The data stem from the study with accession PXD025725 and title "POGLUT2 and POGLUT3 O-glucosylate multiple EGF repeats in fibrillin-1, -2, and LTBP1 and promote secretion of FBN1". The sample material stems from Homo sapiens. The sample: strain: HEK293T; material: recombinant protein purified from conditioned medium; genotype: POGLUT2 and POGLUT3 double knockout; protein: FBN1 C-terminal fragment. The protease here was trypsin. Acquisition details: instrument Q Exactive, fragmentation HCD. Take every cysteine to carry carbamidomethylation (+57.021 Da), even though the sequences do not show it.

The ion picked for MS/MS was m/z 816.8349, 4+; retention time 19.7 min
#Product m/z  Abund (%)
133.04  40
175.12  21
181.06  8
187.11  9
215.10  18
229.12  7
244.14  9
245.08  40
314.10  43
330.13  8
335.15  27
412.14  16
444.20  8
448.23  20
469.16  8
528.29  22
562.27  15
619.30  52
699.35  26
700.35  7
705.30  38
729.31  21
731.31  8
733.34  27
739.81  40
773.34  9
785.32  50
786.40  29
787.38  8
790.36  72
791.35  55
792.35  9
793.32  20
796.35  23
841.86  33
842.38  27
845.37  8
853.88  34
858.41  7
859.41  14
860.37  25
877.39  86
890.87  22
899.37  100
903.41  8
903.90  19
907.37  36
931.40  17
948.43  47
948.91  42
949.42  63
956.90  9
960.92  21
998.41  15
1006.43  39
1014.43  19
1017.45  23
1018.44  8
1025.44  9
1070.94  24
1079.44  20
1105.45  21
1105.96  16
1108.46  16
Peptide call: no peptide assigned
Observed mass: 3263.310 Da